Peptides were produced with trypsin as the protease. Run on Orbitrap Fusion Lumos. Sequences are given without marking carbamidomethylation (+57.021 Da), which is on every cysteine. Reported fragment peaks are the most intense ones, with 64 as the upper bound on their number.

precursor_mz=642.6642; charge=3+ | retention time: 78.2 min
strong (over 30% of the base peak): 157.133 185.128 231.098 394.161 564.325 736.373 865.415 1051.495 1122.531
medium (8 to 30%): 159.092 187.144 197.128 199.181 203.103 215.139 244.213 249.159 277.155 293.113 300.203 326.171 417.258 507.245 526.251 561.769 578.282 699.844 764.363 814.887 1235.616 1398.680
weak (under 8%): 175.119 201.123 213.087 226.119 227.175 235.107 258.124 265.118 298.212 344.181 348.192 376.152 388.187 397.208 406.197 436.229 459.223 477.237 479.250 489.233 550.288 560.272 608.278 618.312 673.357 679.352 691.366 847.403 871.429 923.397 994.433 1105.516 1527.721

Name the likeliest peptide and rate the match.
ALITEYLAWEGDFGGRK
How sure: confident, 99%
Could also be: none

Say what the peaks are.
{"417.258": "y4", "564.325": "y5", "679.352": "y6", "736.373": "y7", "865.415": "y8", "1051.495": "y9", "526.251": "y9++", "1122.531": "y10", "561.769": "y10++", "1235.616": "y11", "618.312": "y11++", "1398.680": "y12", "699.844": "y12++", "1527.721": "y13", "764.363": "y13++", "814.887": "y14++", "871.429": "y15++", "185.128": "b2", "298.212": "b3", "691.366": "b6", "847.403": "y8-H2O", "1105.516": "y10-NH3", "673.357": "b6-H2O", "157.133": "a2", "187.144": "internal IT-CO", "197.128": "internal IT-H2O", "199.181": "internal LI-CO", "203.103": "internal TE-CO", "213.087": "internal TE-H2O", "215.139": "internal IT", "227.175": "internal LI", "231.098": "internal TE", "249.159": "internal YL-CO", "258.124": "internal AW", "265.118": "internal EY-CO", "277.155": "internal YL", "293.113": "internal EY", "326.171": "internal ITE-H2O", "344.181": "internal ITE", "348.192": "internal YLA", "376.152": "internal TEY-H2O", "388.187": "internal EYL-H2O", "394.161": "internal TEY", "406.197": "internal EYL", "477.237": "internal EYLA", "507.245": "internal ITEY", "159.092": "immonium W"}

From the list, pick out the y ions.
y4, y5, y6, y7, y8, y9, y10, y11, y12, y13, y14 and y15.